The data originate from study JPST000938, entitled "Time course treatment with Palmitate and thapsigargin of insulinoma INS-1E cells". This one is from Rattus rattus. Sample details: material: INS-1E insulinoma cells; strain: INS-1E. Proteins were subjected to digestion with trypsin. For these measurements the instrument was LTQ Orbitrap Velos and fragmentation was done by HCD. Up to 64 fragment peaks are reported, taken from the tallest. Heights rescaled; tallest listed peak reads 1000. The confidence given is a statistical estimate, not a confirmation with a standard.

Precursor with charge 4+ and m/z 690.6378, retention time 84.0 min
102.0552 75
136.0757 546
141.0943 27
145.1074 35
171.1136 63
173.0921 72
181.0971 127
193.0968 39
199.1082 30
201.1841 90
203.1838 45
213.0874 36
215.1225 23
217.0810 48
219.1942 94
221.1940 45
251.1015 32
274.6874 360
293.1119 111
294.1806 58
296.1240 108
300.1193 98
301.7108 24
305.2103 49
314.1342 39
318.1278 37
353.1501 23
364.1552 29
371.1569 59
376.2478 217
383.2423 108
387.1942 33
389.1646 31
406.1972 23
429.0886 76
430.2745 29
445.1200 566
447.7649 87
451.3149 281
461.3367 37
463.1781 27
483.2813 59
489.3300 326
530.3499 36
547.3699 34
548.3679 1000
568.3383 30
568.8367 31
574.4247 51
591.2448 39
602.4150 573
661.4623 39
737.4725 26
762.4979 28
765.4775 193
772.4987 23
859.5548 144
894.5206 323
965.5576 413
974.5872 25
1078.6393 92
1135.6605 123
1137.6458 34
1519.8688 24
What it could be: {"[+304.2054]-ALLYEAIGYSETAVDPTLPK[+304.2054]": "very strong"}
Modified residues: an iTRAQ 8-plex tag on the N-terminus and an iTRAQ 8-plex tag on K20; Molecular formula: C113[13C]14H203N27[15N]2O38; Calculated mass: 2758.5254 Da; Precursor mass error: -1.2 ppm; Share of listed intensity explained: 76%; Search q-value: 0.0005
Annotation: {"Imm-E": 102.0552, "Imm-Y": 136.0757, "IG internal": 171.1136, "TA internal": 173.0921, "PT-H2O internal": 181.0971, "PT internal": 199.1082, "DP internal": 213.0874, "SE internal": 217.0810, "YS internal": 251.1015, "y2++": 274.6874, "YE internal": 293.1119, "DPT-H2O internal": 296.1240, "SET-H2O internal": 300.1193, "tag ion": 305.2103, "DPT internal": 314.1342, "SET internal": 318.1278, "b1": 376.2478, "SETA internal": 389.1646, "LYE internal": 406.1972, "y5++": 430.2745, "y1": 451.3149, "a2": 461.3367, "b2": 489.3300, "y2-H2O": 530.3499, "y2": 548.3679, "a3": 574.4247, "b3": 602.4150, "a4": 737.4725, "y4": 762.4979, "b4": 765.4775, "y5": 859.5548, "b5": 894.5206, "b6": 965.5576, "b7": 1078.6393, "b8": 1135.6605}